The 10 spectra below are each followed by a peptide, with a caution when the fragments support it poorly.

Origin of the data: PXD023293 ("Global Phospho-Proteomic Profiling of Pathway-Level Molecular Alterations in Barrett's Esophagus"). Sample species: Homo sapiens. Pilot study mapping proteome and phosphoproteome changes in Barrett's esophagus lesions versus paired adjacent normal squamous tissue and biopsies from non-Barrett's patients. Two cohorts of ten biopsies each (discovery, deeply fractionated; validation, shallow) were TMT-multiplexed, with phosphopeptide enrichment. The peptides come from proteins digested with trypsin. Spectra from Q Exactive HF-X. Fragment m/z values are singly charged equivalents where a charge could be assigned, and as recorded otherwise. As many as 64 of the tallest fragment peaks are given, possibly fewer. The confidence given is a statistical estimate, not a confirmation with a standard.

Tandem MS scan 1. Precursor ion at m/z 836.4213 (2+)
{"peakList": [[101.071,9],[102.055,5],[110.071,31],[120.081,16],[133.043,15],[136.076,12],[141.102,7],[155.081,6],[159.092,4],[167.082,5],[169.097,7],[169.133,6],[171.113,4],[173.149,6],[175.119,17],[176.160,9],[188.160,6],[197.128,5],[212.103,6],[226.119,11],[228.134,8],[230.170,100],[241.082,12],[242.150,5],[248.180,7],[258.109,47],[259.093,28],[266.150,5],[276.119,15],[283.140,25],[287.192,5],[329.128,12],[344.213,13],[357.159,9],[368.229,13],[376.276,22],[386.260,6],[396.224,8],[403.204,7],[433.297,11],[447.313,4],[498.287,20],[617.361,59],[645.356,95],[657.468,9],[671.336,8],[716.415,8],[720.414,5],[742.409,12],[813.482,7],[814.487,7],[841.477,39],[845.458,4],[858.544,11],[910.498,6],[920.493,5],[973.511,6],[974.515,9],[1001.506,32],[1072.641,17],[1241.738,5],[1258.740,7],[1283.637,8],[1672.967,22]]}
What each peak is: 230.170: whole tag, 645.356: b5, 617.361: a5, 258.109: y2-H2O, 841.477: b7, 1001.506: b8, 259.093: y2-NH3, 283.140: internal PAGG, 498.287: b4, 120.081: immonium F, 133.043: immonium C(cam), 276.119: y2, 344.213: b2, 742.409: b6, 329.128: internal C(+57.02)PA, 226.119: internal PAG, 357.159: internal PVC(+57.02), 101.071: immonium Q, 396.224: internal PAGGI, 228.134: internal GGI, 671.336: y7, 1283.637: b12, 814.487: a7 13C, 813.482: a7, 973.511: a8, 212.103: internal GPG, 102.055: immonium E, 287.192: b1
Hits: {"(+229.16)-GGPGFPVC(+57.02)PAGGIQE": 0.99}

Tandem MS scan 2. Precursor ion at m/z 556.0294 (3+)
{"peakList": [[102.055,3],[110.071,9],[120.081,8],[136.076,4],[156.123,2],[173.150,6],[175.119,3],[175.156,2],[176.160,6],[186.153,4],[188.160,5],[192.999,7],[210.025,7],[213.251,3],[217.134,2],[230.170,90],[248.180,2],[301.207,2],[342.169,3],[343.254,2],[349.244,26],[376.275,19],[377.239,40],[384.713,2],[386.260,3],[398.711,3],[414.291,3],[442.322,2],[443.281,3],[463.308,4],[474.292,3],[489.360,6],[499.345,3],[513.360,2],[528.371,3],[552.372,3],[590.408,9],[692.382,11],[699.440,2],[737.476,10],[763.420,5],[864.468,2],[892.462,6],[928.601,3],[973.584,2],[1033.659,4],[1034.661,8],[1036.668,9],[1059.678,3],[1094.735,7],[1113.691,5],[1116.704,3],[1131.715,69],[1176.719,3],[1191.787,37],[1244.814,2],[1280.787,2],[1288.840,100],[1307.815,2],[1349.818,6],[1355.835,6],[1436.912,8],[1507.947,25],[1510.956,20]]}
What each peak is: 1288.840: y7, 230.170: whole tag, 377.239: b1, 1191.787: y6, 349.244: a1, 376.275: y1, 737.476: y4, 590.408: y3, 120.081: immonium F, 1094.735: y5, 489.360: y2, 552.372: internal PPK(+229.16), 1176.719: b6, 928.601: b4, 474.292: b2, 699.440: internal PPK(+229.16)F
Hits: {"(+229.16)-FPPK(+229.16)FTLK(+229.16) as its M+1 isotope": 0.99}

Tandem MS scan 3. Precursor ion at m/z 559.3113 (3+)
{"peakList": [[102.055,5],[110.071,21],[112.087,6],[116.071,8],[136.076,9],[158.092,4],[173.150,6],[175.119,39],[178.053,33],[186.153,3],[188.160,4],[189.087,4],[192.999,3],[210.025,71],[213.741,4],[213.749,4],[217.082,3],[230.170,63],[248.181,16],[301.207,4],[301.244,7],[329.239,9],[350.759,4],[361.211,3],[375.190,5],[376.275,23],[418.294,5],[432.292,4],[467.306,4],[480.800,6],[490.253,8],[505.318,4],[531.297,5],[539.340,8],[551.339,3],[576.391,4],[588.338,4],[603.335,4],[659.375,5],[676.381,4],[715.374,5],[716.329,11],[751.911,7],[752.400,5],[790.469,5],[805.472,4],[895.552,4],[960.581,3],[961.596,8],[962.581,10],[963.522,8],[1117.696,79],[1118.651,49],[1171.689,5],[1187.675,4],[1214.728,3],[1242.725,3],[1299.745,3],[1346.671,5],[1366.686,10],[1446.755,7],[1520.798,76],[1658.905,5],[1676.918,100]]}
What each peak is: 230.170: whole tag, 175.119: y1, 716.329: y7, 490.253: b2, 480.800: b4++, 112.087: immonium R-NH3, 1171.689: b6, 102.055: immonium E, 158.092: y1-NH3, 603.335: b3, 1242.725: b7, 1299.745: b8, 361.211: b1, 1214.728: a7
Hits: {"(+229.16)-MELK(+229.16)PNAGSDR": 0.90}

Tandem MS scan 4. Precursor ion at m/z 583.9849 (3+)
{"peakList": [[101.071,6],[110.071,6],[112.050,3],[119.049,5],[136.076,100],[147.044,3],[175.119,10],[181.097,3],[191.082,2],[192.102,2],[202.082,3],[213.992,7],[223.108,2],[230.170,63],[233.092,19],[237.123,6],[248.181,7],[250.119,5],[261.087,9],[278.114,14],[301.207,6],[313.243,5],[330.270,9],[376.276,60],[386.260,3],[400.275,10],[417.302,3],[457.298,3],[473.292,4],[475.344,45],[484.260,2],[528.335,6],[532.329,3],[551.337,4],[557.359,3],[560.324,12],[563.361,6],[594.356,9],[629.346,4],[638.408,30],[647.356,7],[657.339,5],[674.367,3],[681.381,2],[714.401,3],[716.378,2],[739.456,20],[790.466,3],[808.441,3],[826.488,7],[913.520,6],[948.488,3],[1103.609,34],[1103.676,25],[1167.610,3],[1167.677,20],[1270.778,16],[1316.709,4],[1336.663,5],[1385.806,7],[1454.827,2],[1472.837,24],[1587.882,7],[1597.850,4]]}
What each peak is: 136.076: immonium Y, 230.170: whole tag, 376.276: y1, 475.344: y2, 638.408: y3, 1472.837: y9, 739.456: y4, 1270.778: y7, 278.114: b2, 560.324: internal SDK(+229.16), 261.087: b2-NH3, 826.488: y5, 1385.806: y8, 647.356: internal SDK(+229.16)S, 913.520: y6, 250.119: a2, 473.292: internal DK(+229.16), 532.329: internal K(+229.16)SS, 202.082: internal NS, 674.367: internal NSDK(+229.16), 1454.827: y9-H2O
Hits: {"YNSDK(+229.16)SSTYVK(+229.16)": 0.99}

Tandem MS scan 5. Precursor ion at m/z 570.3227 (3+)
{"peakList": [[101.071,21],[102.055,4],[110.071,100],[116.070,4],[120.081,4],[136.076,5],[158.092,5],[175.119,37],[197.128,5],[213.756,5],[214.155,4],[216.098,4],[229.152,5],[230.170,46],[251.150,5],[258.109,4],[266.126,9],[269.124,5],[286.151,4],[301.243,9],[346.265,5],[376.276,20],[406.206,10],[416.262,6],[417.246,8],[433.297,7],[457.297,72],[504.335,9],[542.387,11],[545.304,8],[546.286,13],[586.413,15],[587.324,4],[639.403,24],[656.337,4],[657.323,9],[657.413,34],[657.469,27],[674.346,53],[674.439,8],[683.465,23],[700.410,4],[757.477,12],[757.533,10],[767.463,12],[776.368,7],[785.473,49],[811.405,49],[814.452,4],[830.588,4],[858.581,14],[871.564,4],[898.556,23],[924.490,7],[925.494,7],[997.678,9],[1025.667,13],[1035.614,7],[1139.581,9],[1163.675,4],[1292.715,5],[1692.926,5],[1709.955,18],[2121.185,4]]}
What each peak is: 110.071: immonium H, 457.297: b2, 674.346: y5, 785.473: b5, 811.405: y6, 230.170: whole tag, 175.119: y1, 657.413: b4, 639.403: b4-H2O, 898.556: b6, 101.071: immonium Q, 546.286: y4, 767.463: b5-H2O, 757.477: a5, 542.387: a3, 406.206: y6++, 301.243: a1, 1139.581: y9, 266.126: internal HQ, 657.323: y5-NH3, 417.246: y3, 925.494: y7 13C, 1035.614: b7, 924.490: y7, 251.150: internal LH, 158.092: y1-NH3, 1292.715: b9, 656.337: y5-H2O, 216.098: internal SQ, 1163.675: b8, 258.109: internal QE, 102.055: immonium E, 286.151: y2-H2O
Hits: {"(+229.16)-VQISQLHQEIQ(+0.98)R": 0.95}

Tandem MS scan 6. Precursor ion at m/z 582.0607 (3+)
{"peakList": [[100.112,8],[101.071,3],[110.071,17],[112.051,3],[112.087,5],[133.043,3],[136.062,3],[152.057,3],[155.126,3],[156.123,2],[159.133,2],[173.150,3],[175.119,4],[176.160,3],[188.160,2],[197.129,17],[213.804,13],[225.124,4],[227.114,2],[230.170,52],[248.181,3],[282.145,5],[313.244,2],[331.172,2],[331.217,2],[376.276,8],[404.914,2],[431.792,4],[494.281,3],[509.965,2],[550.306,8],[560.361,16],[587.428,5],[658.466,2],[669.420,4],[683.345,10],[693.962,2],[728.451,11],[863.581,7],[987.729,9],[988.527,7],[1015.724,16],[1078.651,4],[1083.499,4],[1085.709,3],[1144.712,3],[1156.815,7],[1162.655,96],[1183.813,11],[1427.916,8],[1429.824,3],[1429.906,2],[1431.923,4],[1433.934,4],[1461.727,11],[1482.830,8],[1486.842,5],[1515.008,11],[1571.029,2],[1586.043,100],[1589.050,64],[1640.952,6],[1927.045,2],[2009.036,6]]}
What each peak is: 230.170: whole tag, 560.361: y3, 1015.724: b3, 1183.813: b5, 728.451: y5, 987.729: a3, 376.276: y1, 587.428: b1, 1085.709: y6, 658.466: b2
Hits: {"(+229.16)-K(+229.16)AK(+229.16)PAPSK(+229.16) as its M+1 isotope": 0.70, "something unlisted": 0.30}

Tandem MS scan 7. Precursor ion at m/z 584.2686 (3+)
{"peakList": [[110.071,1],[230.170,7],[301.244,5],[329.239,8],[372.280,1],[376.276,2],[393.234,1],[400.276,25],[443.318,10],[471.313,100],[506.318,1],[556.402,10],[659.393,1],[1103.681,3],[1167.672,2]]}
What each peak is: 230.170: whole tag, 376.276: y1, 110.071: immonium H, 659.393: y4
Hits: {"TGHMC(+57.02)PFTC(+57.02)PADK(+229.16)": 0.60, "something unlisted": 0.40}

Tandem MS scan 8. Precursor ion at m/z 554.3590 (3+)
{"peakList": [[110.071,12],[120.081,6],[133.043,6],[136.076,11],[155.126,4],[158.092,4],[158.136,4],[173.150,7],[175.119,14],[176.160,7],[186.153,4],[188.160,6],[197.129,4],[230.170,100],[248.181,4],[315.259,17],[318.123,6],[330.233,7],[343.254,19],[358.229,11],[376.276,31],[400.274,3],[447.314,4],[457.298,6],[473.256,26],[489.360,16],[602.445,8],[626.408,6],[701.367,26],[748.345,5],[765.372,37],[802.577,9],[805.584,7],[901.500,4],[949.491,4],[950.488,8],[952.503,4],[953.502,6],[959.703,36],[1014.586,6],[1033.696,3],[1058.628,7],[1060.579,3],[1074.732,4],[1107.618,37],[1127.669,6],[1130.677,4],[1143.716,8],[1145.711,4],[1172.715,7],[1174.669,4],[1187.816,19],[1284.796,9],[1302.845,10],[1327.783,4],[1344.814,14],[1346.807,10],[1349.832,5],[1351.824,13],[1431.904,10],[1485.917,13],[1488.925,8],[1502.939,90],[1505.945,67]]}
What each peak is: 230.170: whole tag, 959.703: y4, 376.276: y1, 473.256: b2, 701.367: b4, 1187.816: y6, 489.360: y2, 358.229: b1, 1302.845: y7, 1284.796: b7, 602.445: y3, 1058.628: b5, 330.233: a1, 1074.732: y5
Hits: {"(+229.16)-QDLDK(+229.16)LIK(+229.16) as its M+1 isotope": 0.99}

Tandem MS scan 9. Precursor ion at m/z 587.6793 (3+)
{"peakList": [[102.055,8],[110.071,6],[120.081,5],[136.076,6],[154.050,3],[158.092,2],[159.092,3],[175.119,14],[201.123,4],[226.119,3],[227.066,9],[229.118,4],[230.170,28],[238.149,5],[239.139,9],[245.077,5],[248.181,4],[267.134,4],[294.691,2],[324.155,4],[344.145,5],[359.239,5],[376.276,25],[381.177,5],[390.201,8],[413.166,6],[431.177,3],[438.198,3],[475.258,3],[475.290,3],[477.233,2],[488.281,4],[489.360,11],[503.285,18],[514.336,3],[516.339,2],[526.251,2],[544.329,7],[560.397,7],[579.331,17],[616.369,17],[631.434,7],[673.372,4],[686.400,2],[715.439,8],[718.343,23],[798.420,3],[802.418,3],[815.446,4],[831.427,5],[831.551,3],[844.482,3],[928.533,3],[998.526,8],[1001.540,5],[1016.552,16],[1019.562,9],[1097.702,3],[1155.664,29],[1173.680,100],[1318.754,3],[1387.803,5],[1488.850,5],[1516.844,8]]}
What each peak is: 230.170: whole tag, 503.285: b2, 616.369: b3, 102.055: immonium E, 390.201: b1, 715.439: b4, 1516.844: b9, 1387.803: b8, 1488.850: a9, 844.482: b5, 475.290: a2
Hits: {"(+229.16)-C(+57.02)IIVEEGK(+229.16)EIL": 0.80, "something unlisted": 0.20}

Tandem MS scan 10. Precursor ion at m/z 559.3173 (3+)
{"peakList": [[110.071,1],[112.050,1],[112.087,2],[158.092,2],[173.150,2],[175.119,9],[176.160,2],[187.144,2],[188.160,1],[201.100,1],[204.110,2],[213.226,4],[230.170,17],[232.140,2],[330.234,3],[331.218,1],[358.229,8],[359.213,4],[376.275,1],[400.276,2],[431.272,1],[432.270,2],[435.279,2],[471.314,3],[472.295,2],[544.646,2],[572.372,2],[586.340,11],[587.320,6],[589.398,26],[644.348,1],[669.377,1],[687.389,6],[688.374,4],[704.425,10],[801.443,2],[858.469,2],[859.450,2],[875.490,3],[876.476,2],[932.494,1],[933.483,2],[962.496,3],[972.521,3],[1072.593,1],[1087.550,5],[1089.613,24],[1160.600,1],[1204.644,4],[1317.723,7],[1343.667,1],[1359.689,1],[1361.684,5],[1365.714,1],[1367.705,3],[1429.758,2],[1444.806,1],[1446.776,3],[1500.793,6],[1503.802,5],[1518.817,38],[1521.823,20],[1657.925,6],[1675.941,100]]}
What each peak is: 1675.941: parent, 589.398: y3, 230.170: whole tag, 586.340: b3, 704.425: y4, 175.119: y1, 358.229: b1, 687.389: b4, 1087.550: b8, 471.314: b2, 330.234: a1, 972.521: b7, 112.087: immonium R-NH3, 158.092: y1-NH3, 876.476: y6, 859.450: y6-NH3, 572.372: y3-NH3, 858.469: y6-H2O, 801.443: y5-H2O, 232.140: y2, 1072.593: y8-H2O, 669.377: b4-H2O, 1444.806: b9
Hits: {"(+229.16)-QLDTLGN(+0.98)DK(+229.16)GR": 0.98}